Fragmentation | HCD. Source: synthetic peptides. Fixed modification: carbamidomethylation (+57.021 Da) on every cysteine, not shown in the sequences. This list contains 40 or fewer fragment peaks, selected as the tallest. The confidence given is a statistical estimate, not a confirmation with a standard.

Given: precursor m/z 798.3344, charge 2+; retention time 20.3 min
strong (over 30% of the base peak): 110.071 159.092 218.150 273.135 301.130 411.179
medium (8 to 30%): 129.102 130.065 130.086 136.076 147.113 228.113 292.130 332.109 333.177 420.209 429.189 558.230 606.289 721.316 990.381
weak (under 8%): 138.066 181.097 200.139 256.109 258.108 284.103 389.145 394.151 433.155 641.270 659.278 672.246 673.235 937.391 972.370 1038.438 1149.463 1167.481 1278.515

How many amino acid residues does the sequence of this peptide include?
The peptide has 13 residues.

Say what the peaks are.
147.113	y1
218.150	y2
333.177	y3
420.209	y4
606.289	y5
721.316	y6
937.391	y8
1038.438	y9
1167.481	y10
301.130	b2
429.189	b3
558.230	b4
659.278	b5
990.381	b8
129.102	y1-H2O
130.086	y1-NH3
200.139	y2-H2O
1149.463	y10-H2O
1278.515	y11-NH3
411.179	b3-H2O
641.270	b5-H2O
972.370	b8-H2O
273.135	a2
258.108	internal QE
292.130	internal YQ
332.109	internal SED
389.145	internal DWS
433.155	internal TSED
110.071	H immonium
136.076	Y immonium
159.092	W immonium

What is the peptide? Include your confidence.
1. HYQETSEDWSDAK: firm, 99%

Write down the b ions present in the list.
b2, b3, b4, b5 and b8.

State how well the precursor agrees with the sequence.
The calculated m/z comes out at 798.3341, for an error of +0.4 ppm.

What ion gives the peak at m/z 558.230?
Identity of m/z 558.230: b4 - the first 4 residues (HYQE), charge 1+.

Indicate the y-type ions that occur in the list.
y1, y2, y3, y4, y5, y6, y8, y9 and y10.